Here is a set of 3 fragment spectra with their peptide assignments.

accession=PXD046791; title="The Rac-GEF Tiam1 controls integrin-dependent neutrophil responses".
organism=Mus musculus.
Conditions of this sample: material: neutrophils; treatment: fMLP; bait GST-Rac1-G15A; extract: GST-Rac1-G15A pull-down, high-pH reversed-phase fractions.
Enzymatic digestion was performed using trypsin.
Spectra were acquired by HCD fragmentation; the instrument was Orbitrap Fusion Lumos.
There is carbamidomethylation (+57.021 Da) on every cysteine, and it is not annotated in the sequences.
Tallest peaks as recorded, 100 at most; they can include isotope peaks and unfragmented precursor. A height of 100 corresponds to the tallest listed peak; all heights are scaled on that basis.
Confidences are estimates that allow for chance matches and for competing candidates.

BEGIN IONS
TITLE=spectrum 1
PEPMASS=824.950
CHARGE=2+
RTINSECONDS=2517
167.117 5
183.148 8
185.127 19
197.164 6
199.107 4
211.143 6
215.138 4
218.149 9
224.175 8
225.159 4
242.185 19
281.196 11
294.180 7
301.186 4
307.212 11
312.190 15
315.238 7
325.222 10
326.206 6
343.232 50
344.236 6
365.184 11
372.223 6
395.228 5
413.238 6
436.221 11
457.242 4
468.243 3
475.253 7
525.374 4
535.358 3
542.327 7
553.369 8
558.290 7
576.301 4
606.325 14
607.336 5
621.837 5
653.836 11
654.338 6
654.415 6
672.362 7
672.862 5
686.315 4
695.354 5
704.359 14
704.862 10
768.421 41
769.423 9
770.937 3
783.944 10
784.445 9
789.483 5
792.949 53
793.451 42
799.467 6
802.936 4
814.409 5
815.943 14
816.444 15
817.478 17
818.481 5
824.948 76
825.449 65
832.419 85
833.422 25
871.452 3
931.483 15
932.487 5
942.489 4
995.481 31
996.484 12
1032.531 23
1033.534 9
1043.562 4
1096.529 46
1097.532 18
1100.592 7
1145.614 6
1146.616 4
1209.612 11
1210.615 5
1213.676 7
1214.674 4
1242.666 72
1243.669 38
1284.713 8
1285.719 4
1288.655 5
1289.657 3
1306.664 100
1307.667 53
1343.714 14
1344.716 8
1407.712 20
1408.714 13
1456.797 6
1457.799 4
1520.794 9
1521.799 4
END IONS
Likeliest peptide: KLTPITYPQ[Deamidated]GLAM[Oxidation]AK (prob. 99%)
Modified residues: deamidation on Q9 and oxidation on M13
Bonds covered: 12 of 14
Peaks accounted for: 183.148 is internal PI-CO, 185.127 is internal LA, 199.107 is internal TP, 211.143 is internal PI, 215.138 is internal LT, 218.149 is y2, 224.175 is b2-H2O, 225.159 is b2-NH3, 242.185 is b2, 294.180 is internal LTP-H2O, 301.186 is y3-CH4SO, 312.190 is internal LTP, 315.238 is a3, 325.222 is b3-H2O, 326.206 is b3-NH3, 343.232 is b3, 344.236 is b3 13C, 365.184 is y3, 372.223 is y4-CH4SO, 413.238 is internal TPIT, 436.221 is y4, 468.243 is internal PQ[Deamidated]GLA, 475.253 is internal PITY, 525.374 is a5, 535.358 is b5-H2O, 542.327 is y6-CH4SO, 553.369 is b5, 606.325 is y6, 607.336 is b11 2+, 621.837 is y12-CH4SO 2+, 653.836 is y12 2+, 654.338 is y12 2+ 13C, 654.415 is b6, 672.362 is y13-CH4SO 2+, 672.862 is y13-CH4SO 2+ 13C, 695.354 is y13-H2O 2+, 704.359 is y13 2+, 704.862 is y13 2+ 13C, 768.421 is y8-CH4SO, 769.423 is y8-CH4SO 13C, 789.483 is a7, 792.949 is parent-CH4SO 2+, 793.451 is parent-CH4SO 2+ 13C, 799.467 is b7-H2O, 815.943 is parent-H2O 2+, 816.444 is parent-H2O 2+ 13C, 817.478 is b7, 818.481 is b7 13C, 824.948 is parent 2+, 825.449 is parent 2+ 13C, 832.419 is y8, 833.422 is y8 13C, 931.483 is y9-CH4SO, 932.487 is y9-CH4SO 13C, 995.481 is y9, 996.484 is y9 13C, 1032.531 is y10-CH4SO, 1033.534 is y10-CH4SO 13C, 1096.529 is y10, 1097.532 is y10 13C, 1100.592 is b10, 1145.614 is y11-CH4SO, 1146.616 is y11-CH4SO 13C, 1209.612 is y11, 1210.615 is y11 13C, 1213.676 is b11, 1214.674 is b11 13C, 1242.666 is y12-CH4SO, 1243.669 is y12-CH4SO 13C, 1284.713 is b12, 1285.719 is b12 13C, 1288.655 is y12-H2O, 1289.657 is y12-H2O 13C, 1306.664 is y12, 1307.667 is y12 13C, 1343.714 is y13-CH4SO, 1344.716 is y13-CH4SO 13C, 1407.712 is y13, 1408.714 is y13 13C, 1456.797 is y14-CH4SO, 1457.799 is y14-CH4SO 13C, 1520.794 is y14, 1521.799 is y14 13C

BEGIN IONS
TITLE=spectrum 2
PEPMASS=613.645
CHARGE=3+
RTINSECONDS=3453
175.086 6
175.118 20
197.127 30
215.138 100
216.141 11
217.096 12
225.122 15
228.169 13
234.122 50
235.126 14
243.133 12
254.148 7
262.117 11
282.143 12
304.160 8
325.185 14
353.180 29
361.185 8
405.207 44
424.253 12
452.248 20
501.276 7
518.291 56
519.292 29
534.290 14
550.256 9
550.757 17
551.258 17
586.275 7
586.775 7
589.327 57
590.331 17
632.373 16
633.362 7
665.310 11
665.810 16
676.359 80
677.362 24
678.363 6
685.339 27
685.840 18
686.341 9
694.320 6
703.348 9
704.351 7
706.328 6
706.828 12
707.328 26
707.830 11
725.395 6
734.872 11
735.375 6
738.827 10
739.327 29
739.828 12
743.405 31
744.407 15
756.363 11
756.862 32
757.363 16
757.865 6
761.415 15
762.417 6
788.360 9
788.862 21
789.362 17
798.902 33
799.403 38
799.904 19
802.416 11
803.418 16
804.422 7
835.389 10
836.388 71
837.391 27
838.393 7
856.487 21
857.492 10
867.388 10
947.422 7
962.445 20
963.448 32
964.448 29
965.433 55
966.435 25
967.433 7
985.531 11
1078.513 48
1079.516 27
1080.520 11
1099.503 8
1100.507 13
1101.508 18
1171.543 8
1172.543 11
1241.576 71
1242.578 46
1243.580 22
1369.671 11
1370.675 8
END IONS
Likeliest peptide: EIGAVKYLECSALTQ[Deamidated]R (prob. 99%)
Modified residues: deamidation on Q15
Bonds covered: 13 of 15
Peaks accounted for: 175.118 is y1, 215.138 is a2, 216.141 is a2 13C, 225.122 is b2-H2O, 228.169 is internal VK, 243.133 is b2, 282.143 is b3-H2O, 304.160 is y2, 353.180 is b4-H2O, 405.207 is y3, 452.248 is b5-H2O, 518.291 is y4, 519.292 is y4 13C, 534.290 is internal KYLE, 589.327 is y5, 590.331 is y5 13C, 676.359 is y6, 677.362 is y6 13C, 678.363 is y6 13C2, 685.339 is y11 2+, 685.840 is y11 2+ 13C, 686.341 is y11 2+ 13C2, 734.872 is y12 2+, 735.375 is y12 2+ 13C, 743.405 is b7-H2O, 744.407 is b7-H2O 13C, 761.415 is b7, 762.417 is b7 13C, 798.902 is y14 2+, 799.403 is y14 2+ 13C, 799.904 is y14 2+ 13C2, 836.388 is y7, 837.391 is y7 13C, 838.393 is y7 13C2, 856.487 is b8-H2O, 857.492 is b8-H2O 13C, 947.422 is y8-H2O, 965.433 is y8, 966.435 is y8 13C, 967.433 is y8 13C2, 985.531 is b9-H2O, 1078.513 is y9, 1079.516 is y9 13C, 1080.520 is y9 13C2, 1241.576 is y10, 1242.578 is y10 13C, 1243.580 is y10 13C2, 1369.671 is y11, 1370.675 is y11 13C

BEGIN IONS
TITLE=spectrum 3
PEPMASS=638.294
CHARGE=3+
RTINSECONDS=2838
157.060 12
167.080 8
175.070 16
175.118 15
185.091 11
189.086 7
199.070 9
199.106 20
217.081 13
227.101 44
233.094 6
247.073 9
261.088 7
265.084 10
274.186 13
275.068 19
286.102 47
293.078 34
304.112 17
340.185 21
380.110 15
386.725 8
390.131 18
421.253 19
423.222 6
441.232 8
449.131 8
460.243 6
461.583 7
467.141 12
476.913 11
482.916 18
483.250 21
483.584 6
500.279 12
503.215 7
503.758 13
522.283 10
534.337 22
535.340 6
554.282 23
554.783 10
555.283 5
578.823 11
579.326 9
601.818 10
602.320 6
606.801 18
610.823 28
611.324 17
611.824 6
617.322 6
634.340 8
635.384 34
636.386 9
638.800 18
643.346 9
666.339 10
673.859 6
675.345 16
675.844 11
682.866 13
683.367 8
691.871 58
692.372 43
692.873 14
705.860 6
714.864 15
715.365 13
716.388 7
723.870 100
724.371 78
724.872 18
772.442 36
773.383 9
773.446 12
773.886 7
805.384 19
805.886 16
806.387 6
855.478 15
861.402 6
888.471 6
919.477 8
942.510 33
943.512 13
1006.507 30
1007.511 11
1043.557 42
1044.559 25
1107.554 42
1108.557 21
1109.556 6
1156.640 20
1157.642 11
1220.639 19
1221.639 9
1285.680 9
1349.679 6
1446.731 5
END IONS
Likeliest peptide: SSEM[Dioxidation]PELTSM[Oxidation]HTLFVR (prob. 90%)
Modified residues: dioxidation on M4 and oxidation on M10
Bonds covered: 14 of 15
Peaks accounted for: 157.060 is b2-H2O, 175.070 is b2, 175.118 is y1, 189.086 is internal TS, 199.070 is internal SE-H2O, 199.106 is internal PE-CO, 217.081 is internal SE, 227.101 is internal PE, 233.094 is internal M[Dioxidation]P-CO, 261.088 is internal M[Dioxidation]P, 265.084 is internal EM[Dioxidation]-CO, 274.186 is y2, 275.068 is internal EM[Dioxidation]-H2O, 286.102 is b3-H2O, 293.078 is internal EM[Dioxidation], 304.112 is b3, 340.185 is internal PEL, 380.110 is internal SEM[Dioxidation], 386.725 is y6 2+, 390.131 is internal EM[Dioxidation]P, 421.253 is y3, 441.232 is internal PELT, 449.131 is b4-H2O, 460.243 is y7 2+, 467.141 is b4, 503.215 is internal M[Dioxidation]PEL, 503.758 is y8 2+, 522.283 is y9-CH4SO 2+, 534.337 is y4, 535.340 is y4 13C, 554.282 is y9 2+, 554.783 is y9 2+ 13C, 555.283 is y9 2+ 13C2, 578.823 is y10-CH4SO 2+, 579.326 is y10-CH4SO 2+ 13C, 601.818 is y10-H2O 2+, 602.320 is y10-H2O 2+ 13C, 610.823 is y10 2+, 611.324 is y10 2+ 13C, 611.824 is y10 2+ 13C2, 635.384 is y5, 636.386 is y5 13C, 643.346 is y11-CH4SO 2+, 666.339 is y11-H2O 2+, 675.345 is y11 2+, 675.844 is y11 2+ 13C, 691.871 is y12-CH4SO 2+, 692.372 is y12-CH4SO 2+ 13C, 692.873 is y12-CH4SO 2+ 13C2, 714.864 is y12-H2O 2+, 715.365 is y12-H2O 2+ 13C, 723.870 is y12 2+, 724.371 is y12 2+ 13C, 724.872 is y12 2+ 13C2, 772.442 is y6, 773.383 is y13-CH4SO 2+, 773.446 is y6 13C, 773.886 is y13-CH4SO 2+ 13C, 805.384 is y13 2+, 805.886 is y13 2+ 13C, 806.387 is y13 2+ 13C2, 855.478 is y7-CH4SO, 919.477 is y7, 942.510 is y8-CH4SO, 943.512 is y8-CH4SO 13C, 1006.507 is y8, 1007.511 is y8 13C, 1043.557 is y9-CH4SO, 1044.559 is y9-CH4SO 13C, 1107.554 is y9, 1108.557 is y9 13C, 1109.556 is y9 13C2, 1156.640 is y10-CH4SO, 1157.642 is y10-CH4SO 13C, 1220.639 is y10, 1221.639 is y10 13C, 1285.680 is y11-CH4SO, 1349.679 is y11, 1446.731 is y12